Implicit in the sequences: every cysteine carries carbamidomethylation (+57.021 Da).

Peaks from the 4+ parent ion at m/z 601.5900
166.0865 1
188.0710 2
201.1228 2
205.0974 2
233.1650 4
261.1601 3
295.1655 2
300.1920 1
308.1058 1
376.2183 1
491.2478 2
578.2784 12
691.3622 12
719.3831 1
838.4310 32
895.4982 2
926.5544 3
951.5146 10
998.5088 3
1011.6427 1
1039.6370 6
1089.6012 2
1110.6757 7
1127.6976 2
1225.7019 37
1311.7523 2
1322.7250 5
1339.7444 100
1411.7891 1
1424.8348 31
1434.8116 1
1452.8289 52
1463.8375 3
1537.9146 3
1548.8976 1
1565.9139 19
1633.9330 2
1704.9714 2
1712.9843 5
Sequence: VRRQATTIIADNIIFLSDQTK (99%)
Monoisotopic mass: 2402.3282 Da
Precursor error: +1.1 ppm
Share of listed intensity explained: 92%
Cleavages seen: 11 of 20
From protein: Single-stranded DNA-binding protein, mitochondrial (SSBP1, Q04837)
Protein positions: 125-145
Order not fixed by the main ion series: V1-I8, Q19-K21
Matched peaks: 201.1228 LS internal; 233.1650 IF-CO internal; 261.1601 IF internal; 376.2183 y3; 491.2478 y4; 578.2784 y5; 691.3622 y6; 838.4310 y7; 926.5544 b8; 951.5146 y8; 1011.6427 a9; 1039.6370 b9; 1110.6757 b10; 1225.7019 b11; 1311.7523 a12; 1322.7250 b12-NH3; 1339.7444 b12; 1424.8348 a13; 1434.8116 b13-H2O; 1452.8289 b13; 1537.9146 a14; 1548.8976 b14-NH3; 1565.9139 b14; 1712.9843 b15

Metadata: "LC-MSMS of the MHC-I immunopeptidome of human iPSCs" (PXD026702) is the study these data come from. The biological source of the sample is Homo sapiens. The study profiles MHC class I-presented peptides of human induced pluripotent stem cells to find pluripotency-associated peptides that could serve as shared tumor-specific antigens. Three iPSC lines were analysed either untreated or after interferon gamma treatment to raise MHC-I levels, each in two technical injections. The sample: strain: Fibro-iPSC; material: cells; treatment: untreated; extract: MHC class I immunoprecipitation (W6/32). The peptides under study were measured in the absence of a protease digestion step. These spectra were measured on Q Exactive HF.